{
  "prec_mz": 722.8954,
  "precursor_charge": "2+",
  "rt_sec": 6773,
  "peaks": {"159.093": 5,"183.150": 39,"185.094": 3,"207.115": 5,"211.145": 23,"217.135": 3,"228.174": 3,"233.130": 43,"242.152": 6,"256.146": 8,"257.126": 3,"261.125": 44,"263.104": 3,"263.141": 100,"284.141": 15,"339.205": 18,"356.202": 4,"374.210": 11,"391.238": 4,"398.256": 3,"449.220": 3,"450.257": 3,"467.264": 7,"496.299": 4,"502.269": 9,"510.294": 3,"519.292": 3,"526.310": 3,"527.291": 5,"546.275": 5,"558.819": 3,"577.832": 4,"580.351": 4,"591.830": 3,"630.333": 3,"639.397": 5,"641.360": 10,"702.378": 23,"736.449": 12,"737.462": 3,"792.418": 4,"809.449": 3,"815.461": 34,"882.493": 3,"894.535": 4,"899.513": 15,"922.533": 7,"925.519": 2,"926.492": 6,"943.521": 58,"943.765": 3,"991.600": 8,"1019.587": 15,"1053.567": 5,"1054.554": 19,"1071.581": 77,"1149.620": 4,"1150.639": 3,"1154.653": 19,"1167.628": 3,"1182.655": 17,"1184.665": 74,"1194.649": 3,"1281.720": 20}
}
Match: YPLQQLRPWPF, probability 99%
Mods: none
Error: +6.9 ppm
Cleavages seen: 9 of 10
Measured neutral mass: 1443.776 Da
Order not shown by the fragments: P10-F11
Matched peaks: 263.14 -> y2; 449.22 -> y3; 546.28 -> y4; 702.38 -> y5; 815.46 -> y6; 943.52 -> y7; 1071.58 -> y8; 1184.67 -> y9; 1281.72 -> y10; 641.36 -> y10^2; 261.13 -> b2; 374.21 -> b3; 502.27 -> b4; 630.33 -> b5; 899.51 -> b7; 450.26 -> b7^2; 1182.66 -> b9; 591.83 -> b9^2; 926.49 -> y7-NH3; 1054.55 -> y8-NH3; 1167.63 -> y9-NH3; 356.20 -> b3-H2O; 882.49 -> b7-NH3; 233.13 -> a2; 1154.65 -> a9; 183.15 -> int. PL-CO; 211.15 -> int. PL; 242.15 -> int. LQ; 256.15 -> int. PW-CO; 257.13 -> int. QQ; 284.14 -> int. PW; 339.21 -> int. PLQ; 398.26 -> int. QLR; 467.26 -> int. PLQQ; 526.31 -> int. QQLR; 580.35 -> int. PLQQL; 736.45 -> int. PLQQLR; 159.09 -> W immonium

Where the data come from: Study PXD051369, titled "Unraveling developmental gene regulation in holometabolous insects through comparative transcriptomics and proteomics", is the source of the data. Origin (species): Bombyx mori. Sample details: material: whole animal; time: egg, freshly laid (white); stage: egg. Digestion was done with trypsin. Which instrument and fragmentation? Orbitrap Exploris 480 and HCD.